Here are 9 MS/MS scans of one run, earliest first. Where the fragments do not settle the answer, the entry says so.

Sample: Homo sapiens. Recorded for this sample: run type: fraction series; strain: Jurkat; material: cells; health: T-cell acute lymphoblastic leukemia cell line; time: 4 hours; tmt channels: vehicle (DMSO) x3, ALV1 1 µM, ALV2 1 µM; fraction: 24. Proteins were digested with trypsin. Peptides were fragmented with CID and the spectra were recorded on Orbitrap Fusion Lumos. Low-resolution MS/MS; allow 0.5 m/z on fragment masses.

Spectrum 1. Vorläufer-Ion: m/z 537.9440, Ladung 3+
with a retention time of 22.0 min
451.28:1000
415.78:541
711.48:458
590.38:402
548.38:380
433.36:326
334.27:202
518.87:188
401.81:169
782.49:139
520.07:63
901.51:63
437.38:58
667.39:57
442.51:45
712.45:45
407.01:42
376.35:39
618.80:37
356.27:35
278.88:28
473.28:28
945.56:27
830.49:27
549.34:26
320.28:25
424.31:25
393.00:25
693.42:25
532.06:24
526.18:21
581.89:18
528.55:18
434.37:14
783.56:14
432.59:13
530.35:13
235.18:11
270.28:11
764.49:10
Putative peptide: [TMT6plex]-GHDQYAYDGK[TMT6plex]
Estimated probability: 0.99
Mods: a TMT 6/10/11-plex tag on the N-terminus and a TMT 6/10/11-plex tag on K10 | Intensity explained: 84%
Peak labels: 334.27 (b4++) | 356.27 (y4++) | 376.35 (y1+) | 415.78 (b5++) | 424.31 (b2+) | 433.36 (y2+) | 434.37 (y2+ iso1) | 451.28 (b6++) | 473.28 (y6++) | 532.06 (p-H2O+++) | 548.38 (y3+) | 549.34 (y3+ iso1) | 590.38 (b8++) | 618.80 (b9++) | 667.39 (b4+) | 693.42 (y4-H2O+) | 711.48 (y4+) | 712.45 (y4+ iso1) | 782.49 (y5+) | 783.56 (y5+ iso1) | 830.49 (b5+) | 901.51 (b6+) | 945.56 (y6+)

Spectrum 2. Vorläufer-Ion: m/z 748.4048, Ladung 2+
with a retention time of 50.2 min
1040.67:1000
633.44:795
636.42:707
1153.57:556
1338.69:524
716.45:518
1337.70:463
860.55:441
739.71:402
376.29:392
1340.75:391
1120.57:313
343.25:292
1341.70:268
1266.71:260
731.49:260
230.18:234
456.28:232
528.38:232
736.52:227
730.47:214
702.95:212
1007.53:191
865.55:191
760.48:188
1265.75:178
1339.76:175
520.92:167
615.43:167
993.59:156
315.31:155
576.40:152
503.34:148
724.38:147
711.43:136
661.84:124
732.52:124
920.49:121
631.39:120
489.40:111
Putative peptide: [TMT6plex]-LC[Carbamidomethyl]QEC[Carbamidomethyl]SIK[TMT6plex]
Estimated probability: 0.99
Mods: a TMT 6/10/11-plex tag on the N-terminus, carbamidomethylation on C2, carbamidomethylation on C5 and a TMT 6/10/11-plex tag on K8 | Intensity explained: 32%
Peak labels: 315.31 (a1+) | 343.25 (b1+) | 376.29 (y1+) | 489.40 (y2+) | 503.34 (b2+) | 576.40 (y3+) | 631.39 (b3+) | 736.52 (y4+) | 739.71 (p-H2O++) | 760.48 (b4+) | 865.55 (y5+) | 920.49 (b5+) | 993.59 (y6+) | 1007.53 (b6+) | 1120.57 (b7+) | 1153.57 (y7+)

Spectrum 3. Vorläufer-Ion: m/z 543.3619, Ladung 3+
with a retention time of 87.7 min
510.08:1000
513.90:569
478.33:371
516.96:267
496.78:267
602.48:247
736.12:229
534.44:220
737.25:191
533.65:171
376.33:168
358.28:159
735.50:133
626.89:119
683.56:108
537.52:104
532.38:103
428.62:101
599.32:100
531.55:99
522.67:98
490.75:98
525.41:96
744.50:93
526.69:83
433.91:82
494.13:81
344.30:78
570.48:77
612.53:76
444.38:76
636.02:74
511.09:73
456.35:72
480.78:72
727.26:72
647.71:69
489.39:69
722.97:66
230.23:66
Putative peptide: [TMT6plex]-QK[TMT6plex]PVDLLK[TMT6plex]
Estimated probability: 0.80
Peak labels: 376.33 (y1+) | 456.35 (b4++) | 489.39 (y2+) | 513.90 (b5++) | 537.52 (p-H2O+++) | 570.48 (b6++) | 602.48 (y3+) | 626.89 (b7++ or y7-H2O++) | 636.02 (y7++)

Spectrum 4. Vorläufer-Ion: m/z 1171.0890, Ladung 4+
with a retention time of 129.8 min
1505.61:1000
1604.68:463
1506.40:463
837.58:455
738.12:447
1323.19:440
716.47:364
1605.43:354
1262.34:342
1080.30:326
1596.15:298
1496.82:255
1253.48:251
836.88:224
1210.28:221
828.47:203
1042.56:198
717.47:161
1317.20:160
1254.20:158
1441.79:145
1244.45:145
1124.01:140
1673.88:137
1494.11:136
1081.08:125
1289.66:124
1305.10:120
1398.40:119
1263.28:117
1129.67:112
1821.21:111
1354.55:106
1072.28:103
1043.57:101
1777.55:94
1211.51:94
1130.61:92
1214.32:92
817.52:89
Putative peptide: [TMT6plex]-IHLLPDLLQQSHSSSTSSTSSSPSSSQPTPTM[Oxidation]SPQTPQDK[TMT6plex]
Estimated probability: 0.90
Mods: a TMT 6/10/11-plex tag on the N-terminus, oxidation on M32 and a TMT 6/10/11-plex tag on K40 | Intensity explained: 47%
Peak labels: 716.47 (y4+) | 717.47 (y4+ iso1) | 738.12 (y11++) | 817.52 (y5+) | 836.88 (y13++) | 1042.56 (y7+) | 1043.57 (y7+ iso1) | 1080.30 (y18++) | 1129.67 (y8+) | 1130.61 (y8+ iso1) | 1214.32 (b33+++) | 1262.34 (b22++) | 1305.10 (y23++) | 1354.55 (b24++) | 1505.61 (b27++) | 1604.68 (b29++)

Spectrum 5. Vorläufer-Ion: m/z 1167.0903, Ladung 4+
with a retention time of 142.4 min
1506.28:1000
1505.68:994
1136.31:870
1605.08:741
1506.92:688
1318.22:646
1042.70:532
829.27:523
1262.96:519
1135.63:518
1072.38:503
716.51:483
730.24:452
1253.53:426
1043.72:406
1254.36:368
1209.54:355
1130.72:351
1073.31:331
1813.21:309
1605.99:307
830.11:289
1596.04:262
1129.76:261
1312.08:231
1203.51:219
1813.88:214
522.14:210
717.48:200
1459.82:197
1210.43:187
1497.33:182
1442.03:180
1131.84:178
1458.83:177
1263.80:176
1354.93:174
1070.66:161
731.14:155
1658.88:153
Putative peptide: [TMT6plex]-IHLLPDLLQQSHSSSTSSTSSSPSSSQPTPTMSPQTPQDK[TMT6plex]
Estimated probability: 0.90
Mods: a TMT 6/10/11-plex tag on the N-terminus and a TMT 6/10/11-plex tag on K40 | Intensity explained: 37%
Peak labels: 522.14 (y7++) | 716.51 (y4+) | 717.48 (y4+ iso1) | 730.24 (y11++) | 829.27 (y13++) | 1042.70 (y7+) | 1043.72 (y7+ iso1) | 1129.76 (y8+) | 1136.31 (b31+++) | 1253.53 (y22++) | 1458.83 (y11+) | 1505.68 (b27++)

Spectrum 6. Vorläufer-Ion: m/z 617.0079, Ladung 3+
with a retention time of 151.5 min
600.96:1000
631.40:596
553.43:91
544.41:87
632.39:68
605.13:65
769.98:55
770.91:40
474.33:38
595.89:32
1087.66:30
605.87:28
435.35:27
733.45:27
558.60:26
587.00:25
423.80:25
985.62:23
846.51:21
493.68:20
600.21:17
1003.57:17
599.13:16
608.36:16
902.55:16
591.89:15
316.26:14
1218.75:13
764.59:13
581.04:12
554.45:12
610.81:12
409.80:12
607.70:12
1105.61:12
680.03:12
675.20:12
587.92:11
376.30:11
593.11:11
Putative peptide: [TMT6plex]-ELM[Oxidation]NLTGTIPVPYR
Estimated probability: 0.90
Mods: a TMT 6/10/11-plex tag on the N-terminus and oxidation on M3 | Intensity explained: 79%
Peak labels: 435.35 (y3+) | 474.33 (b6++) | 544.41 (b8-H2O++) | 553.43 (b8++) | 600.96 (b9-H2O++) | 631.40 (y5+) | 632.39 (y5+ iso1) | 733.45 (b4+) | 846.51 (b5+) | 902.55 (y8+) | 985.62 (y9-H2O+) | 1003.57 (y9+) | 1087.66 (b8-H2O+) | 1105.61 (b8+)

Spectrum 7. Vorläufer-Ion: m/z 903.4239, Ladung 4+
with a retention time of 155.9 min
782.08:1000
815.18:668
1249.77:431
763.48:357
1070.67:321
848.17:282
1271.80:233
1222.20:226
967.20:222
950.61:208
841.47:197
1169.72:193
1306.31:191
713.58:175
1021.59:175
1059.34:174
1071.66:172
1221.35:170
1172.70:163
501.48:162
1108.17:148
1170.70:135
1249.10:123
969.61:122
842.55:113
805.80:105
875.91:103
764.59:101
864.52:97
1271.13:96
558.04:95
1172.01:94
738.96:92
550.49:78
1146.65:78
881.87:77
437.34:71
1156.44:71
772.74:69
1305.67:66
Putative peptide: [TMT6plex]-EC[Carbamidomethyl]EDTHLGEEVDRNWNEVVTQQYLFDR
Estimated probability: 0.99
Mods: a TMT 6/10/11-plex tag on the N-terminus and carbamidomethylation on C2 | Intensity explained: 73%
Peak labels: 437.34 (y3+) | 501.48 (b6++) | 550.49 (y4+) | 558.04 (b7++) | 713.58 (y5+) | 738.96 (b16+++) | 763.48 (b4+) | 764.59 (b4+ iso1) | 782.08 (b17+++) | 815.18 (b18+++) | 841.47 (y6+) | 842.55 (y6+ iso1) | 848.17 (b19+++) | 864.52 (b5+) | 881.87 (b20+++) | 950.61 (y23+++) | 967.20 (b22+++) | 969.61 (y7+) | 1021.59 (b23+++) | 1070.67 (y8+) | 1071.66 (y8+ iso1) | 1156.44 (y18++) | 1169.72 (y9+) | 1170.70 (y9+ iso1) | 1172.01 (b17++) | 1249.10 (y20++) | 1271.13 (b19++) | 1305.67 (y21++)

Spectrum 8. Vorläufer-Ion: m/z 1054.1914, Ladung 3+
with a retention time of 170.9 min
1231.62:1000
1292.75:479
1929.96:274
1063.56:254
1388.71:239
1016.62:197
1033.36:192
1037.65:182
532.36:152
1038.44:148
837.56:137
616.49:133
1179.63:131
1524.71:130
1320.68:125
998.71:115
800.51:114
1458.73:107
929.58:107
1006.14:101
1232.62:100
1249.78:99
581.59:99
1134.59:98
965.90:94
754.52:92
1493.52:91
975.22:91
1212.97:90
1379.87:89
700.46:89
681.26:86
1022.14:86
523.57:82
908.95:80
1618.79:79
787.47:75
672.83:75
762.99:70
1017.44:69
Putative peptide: [TMT6plex]-EVGATIESYISYC[Carbamidomethyl]GGLPAPEHSNNPLR
Estimated probability: 0.99
Mods: a TMT 6/10/11-plex tag on the N-terminus and carbamidomethylation on C13 | Intensity explained: 70%
Peak labels: 532.36 (y9++) | 616.49 (y11++) | 672.83 (y12++) | 700.46 (y6+) | 762.99 (b12-H2O++) | 787.47 (y21+++) | 800.51 (b6+) | 837.56 (y7+) | 908.95 (b15++) | 929.58 (b7+) | 965.90 (b16++) | 1016.62 (b8+) | 1017.44 (b8+ iso1) | 1063.56 (y9+) | 1134.59 (y10+) | 1179.63 (b9+) | 1231.62 (y11+) | 1232.62 (y11+ iso1) | 1292.75 (b10+) | 1379.87 (b24-H2O++ or b11+) | 1388.71 (b24++) | 1458.73 (y14+) | 1618.79 (y15+) | 1929.96 (b16+)

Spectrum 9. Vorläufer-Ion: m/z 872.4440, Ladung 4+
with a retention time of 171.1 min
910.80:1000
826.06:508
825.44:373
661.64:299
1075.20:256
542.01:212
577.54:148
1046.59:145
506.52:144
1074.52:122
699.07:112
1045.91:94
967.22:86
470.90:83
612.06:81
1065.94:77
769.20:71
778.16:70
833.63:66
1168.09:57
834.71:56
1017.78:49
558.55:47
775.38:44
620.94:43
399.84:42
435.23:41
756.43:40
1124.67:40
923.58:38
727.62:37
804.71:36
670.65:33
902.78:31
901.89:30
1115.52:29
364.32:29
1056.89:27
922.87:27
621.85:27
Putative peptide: [TMT6plex]-AAAAAAAAAAAAASVGGTIPGPGPGGGQGPGEGGEGQTAR
Estimated probability: 0.90
Mods: a TMT 6/10/11-plex tag on the N-terminus | Intensity explained: 47%
Peak labels: 470.90 (b10++) | 506.52 (b11++) | 542.01 (b12++) | 577.54 (b13++) | 699.07 (b16++ or y16-H2O++) | 756.43 (y17++) | 775.38 (y8+) | 833.63 (y19++) | 910.80 (y21++) | 967.22 (y22++) | 1017.78 (y23++) | 1045.91 (y24++) | 1074.52 (y25++) | 1115.52 (y12+)